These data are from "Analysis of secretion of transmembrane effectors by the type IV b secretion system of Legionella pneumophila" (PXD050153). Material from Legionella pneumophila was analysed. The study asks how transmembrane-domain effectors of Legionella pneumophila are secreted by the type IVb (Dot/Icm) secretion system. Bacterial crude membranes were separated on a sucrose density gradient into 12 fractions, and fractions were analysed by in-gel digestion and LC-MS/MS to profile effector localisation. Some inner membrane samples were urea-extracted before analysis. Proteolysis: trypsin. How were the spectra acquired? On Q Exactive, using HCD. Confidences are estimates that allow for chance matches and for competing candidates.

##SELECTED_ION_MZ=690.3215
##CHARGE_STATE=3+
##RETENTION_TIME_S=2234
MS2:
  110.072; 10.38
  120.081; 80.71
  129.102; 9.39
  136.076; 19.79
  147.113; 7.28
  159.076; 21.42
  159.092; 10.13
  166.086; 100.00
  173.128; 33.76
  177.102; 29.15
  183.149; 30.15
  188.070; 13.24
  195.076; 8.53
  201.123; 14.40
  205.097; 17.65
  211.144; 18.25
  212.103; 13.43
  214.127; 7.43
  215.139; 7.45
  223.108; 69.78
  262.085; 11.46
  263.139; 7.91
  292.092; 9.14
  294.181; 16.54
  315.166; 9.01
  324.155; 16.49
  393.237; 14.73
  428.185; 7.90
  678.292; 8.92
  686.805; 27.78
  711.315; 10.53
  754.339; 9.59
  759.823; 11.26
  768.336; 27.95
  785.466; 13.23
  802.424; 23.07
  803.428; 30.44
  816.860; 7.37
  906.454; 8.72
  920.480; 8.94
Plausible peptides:
- NPNQEWTHIHDYPLTGF: 90%
Calculated mass: 2067.9439 Da | Mass error: -0.6 ppm | Explained intensity: 63% | Bonds covered: 7 of 16 | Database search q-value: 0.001 | Protein match: Lipoprotein (lssA, Q83XL0) | Position in protein: 87-103 | Observed mass: 2067.943 Da | Cleavage: one end was not made by the enzyme
Annotated peaks:
ion	m/z
imm(H)	110.072
imm(F)	120.081
imm(Y)	136.076
internal TG	159.076
imm(W)	159.092
y1	166.086
internal PL-CO	183.149
b2-NH3	195.076
y2-H2O	205.097
internal PL	211.144
b2	212.103
internal LT	215.139
y2	223.108
y3	324.155
b11-NH3^2	678.292
b11^2	686.805
b12-NH3^2	759.823
b12^2	768.336
b13^2	816.860